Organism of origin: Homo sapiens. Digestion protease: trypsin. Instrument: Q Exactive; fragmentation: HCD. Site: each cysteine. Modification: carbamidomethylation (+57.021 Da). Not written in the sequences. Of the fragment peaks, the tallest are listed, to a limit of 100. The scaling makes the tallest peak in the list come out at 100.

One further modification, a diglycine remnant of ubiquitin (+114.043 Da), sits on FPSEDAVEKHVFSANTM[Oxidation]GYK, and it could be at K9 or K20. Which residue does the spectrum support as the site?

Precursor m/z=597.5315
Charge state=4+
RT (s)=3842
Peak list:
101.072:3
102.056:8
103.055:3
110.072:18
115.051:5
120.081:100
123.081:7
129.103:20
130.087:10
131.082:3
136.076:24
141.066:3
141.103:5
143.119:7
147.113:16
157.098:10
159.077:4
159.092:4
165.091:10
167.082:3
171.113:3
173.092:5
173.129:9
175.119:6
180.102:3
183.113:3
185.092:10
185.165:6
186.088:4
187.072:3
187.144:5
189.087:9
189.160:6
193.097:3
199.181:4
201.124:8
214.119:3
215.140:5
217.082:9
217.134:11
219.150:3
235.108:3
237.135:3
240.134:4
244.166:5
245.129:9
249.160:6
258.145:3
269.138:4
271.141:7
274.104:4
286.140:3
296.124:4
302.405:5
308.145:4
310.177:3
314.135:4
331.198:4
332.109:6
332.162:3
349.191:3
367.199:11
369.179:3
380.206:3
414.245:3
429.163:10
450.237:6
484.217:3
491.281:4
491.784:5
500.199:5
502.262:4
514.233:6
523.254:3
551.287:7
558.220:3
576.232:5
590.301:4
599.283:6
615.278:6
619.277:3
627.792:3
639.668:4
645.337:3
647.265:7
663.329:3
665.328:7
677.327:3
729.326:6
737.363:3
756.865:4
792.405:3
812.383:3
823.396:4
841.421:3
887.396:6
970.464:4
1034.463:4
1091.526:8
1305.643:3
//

So it is K9: FPSEDAVEK[GG]HVFSANTM[Oxidation]GYK. y1 at 147.113, y3 at 367.199 and y4 at 514.233: consistent with K9, not with K20.

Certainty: near certain, 99%
Matched peaks: y1 at 147.113 | y2 at 310.177 | y3 at 367.199 | y4 at 514.233 | y5 at 615.278 | y5²⁺ at 308.145 | y6 at 729.326 | y8 at 887.396 | y9 at 1034.463 | y12²⁺ at 756.865 | b2 at 245.129 | b3 at 332.162 | b5 at 576.232 | b6 at 647.265 | b10²⁺ at 627.792 | b11²⁺ at 677.327 | y1-H2O at 129.103 | y1-NH3 at 130.087 | y4-CH4SO at 450.237 | y5-CH4SO at 551.287 | y6-CH4SO at 665.328 | y8-CH4SO at 823.396 | y9-CH4SO at 970.464 | y13-H2O²⁺ at 812.383 | b5-H2O at 558.220 | b10-NH3²⁺ at 619.277 | a2 at 217.134 | internal SA-CO at 131.082 | internal SA-H2O at 141.066 | internal AV-CO at 143.119 | internal PS-CO at 157.098 | internal SA at 159.077 | internal PS-H2O at 167.082 | internal AV at 171.113 | internal PS at 185.092 | internal AN at 186.088 | internal DA at 187.072 | internal SE-CO at 189.087 | internal SE at 217.082 | internal FS at 235.108 | internal HV at 237.135 | internal DAV at 286.140 | internal PSE-H2O at 296.124 | internal PSE at 314.135 | internal SED at 332.109 | internal K[GG]H at 380.206 | internal PSED at 429.163 | internal PSEDA at 500.199 | imm(E) at 102.056 | imm(H) at 110.072 | imm(F) at 120.081 | imm(Y) at 136.076